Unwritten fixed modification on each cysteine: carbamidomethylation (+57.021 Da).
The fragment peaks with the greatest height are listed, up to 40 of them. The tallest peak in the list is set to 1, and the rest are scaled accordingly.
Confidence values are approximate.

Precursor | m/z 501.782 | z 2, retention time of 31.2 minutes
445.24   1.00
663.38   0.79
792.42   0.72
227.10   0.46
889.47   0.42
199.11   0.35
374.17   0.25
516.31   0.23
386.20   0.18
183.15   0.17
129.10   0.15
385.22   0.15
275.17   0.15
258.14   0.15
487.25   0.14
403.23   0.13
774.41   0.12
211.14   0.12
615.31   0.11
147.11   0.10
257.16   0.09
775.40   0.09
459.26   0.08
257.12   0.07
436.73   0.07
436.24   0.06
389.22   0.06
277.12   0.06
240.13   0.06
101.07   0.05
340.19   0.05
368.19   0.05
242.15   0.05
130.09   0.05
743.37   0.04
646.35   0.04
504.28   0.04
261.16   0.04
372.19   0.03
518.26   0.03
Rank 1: LPEFLQQK, confident, 99%
Modifications: none; Formula: C47H75N11O13; Theoretical neutral mass: 1001.5546 Da; Cleavages seen: 7 of 7; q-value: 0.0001; Protein: tRNA-specific 2-thiouridylase MnmA (mnmA, A5FHA9); Order not fixed by the main ion series: none
Fragment matches: y7(2+) = 445.24 | y5 = 663.38 | y6 = 792.42 | PE internal = 227.10 | y7 = 889.47 | PE-28 internal = 199.11 | PEF internal = 374.17 | y4 = 516.31 | y3-17 = 386.20 | a2 = 183.15 | y1-18 = 129.10 | y3-18 = 385.22 | y2 = 275.17 | y2-17 = 258.14 | b4 = 487.25 | y3 = 403.23 | y6-18 = 774.41 | b2 = 211.14 | PEFLQ internal = 615.31 | y1 = 147.11 | y2-18 = 257.16 | a4 = 459.26 | QQ internal = 257.12 | y7-17(2+) = 436.73 | y7-18(2+) = 436.24 | FLQ internal = 389.22 | EF internal = 277.12 | imm. Q = 101.07 | b3 = 340.19 | LQ internal = 242.15 | y1-17 = 130.09 | PEFLQQ internal = 743.37 | y5-17 = 646.35 | FL internal = 261.16 | EFLQ internal = 518.26

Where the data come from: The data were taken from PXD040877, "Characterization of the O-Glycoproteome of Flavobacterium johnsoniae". Sample: Flavobacterium johnsoniae UW101. Recorded for this sample: strain: UW101; material: soluble fraction; extract: SDS-PAGE gel bands, trypsin digest. Enzyme: trypsin. What were the spectra measured on? Orbitrap Fusion Lumos.